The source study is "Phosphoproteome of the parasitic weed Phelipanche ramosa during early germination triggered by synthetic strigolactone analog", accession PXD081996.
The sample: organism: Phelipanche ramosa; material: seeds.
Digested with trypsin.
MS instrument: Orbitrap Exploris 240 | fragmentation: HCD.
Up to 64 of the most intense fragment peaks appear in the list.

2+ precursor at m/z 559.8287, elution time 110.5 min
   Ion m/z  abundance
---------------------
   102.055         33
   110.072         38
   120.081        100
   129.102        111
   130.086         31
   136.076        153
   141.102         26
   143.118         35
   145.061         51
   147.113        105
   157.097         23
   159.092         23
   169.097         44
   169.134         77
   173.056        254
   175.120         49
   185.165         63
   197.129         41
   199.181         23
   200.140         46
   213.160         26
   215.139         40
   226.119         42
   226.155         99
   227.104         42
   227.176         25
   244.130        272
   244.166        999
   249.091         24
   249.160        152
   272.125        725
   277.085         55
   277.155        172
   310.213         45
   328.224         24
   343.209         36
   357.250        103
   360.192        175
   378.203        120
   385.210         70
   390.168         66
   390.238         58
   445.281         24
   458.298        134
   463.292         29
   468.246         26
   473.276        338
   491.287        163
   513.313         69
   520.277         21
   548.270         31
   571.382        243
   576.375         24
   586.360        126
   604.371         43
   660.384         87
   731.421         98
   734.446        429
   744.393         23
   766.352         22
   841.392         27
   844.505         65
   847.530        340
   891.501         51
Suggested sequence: DGVLYITIPK [50%]; alternatively DGVLYLTIPK [50%]
Precursor neutral mass: 1117.643 Da
Fragment annotation (best match): 244.166 y2; 272.125 b3; 734.446 y6; 847.530 y7; 244.130 a3; 173.056 b2; 571.382 y5; 360.192 internal YIT-H2O; 277.155 internal LY; 491.287 internal LYIT; 136.076 imm. Y; 249.160 internal LY-CO; 458.298 y4; 378.203 internal YIT; 129.102 y1-H2O; 147.113 y1; 357.250 y3; 226.155 y2-H2O; 385.210 b4; 185.165 internal VL-CO; 390.238 internal LYI; 145.061 a2; 310.213 internal ITI-H2O; 197.129 internal IT-H2O; 215.139 internal IT; 130.086 y1-NH3; 548.270 b5; 213.160 internal VL; 328.224 internal ITI; 744.393 b7-H2O; 157.097 internal GV; 520.277 a5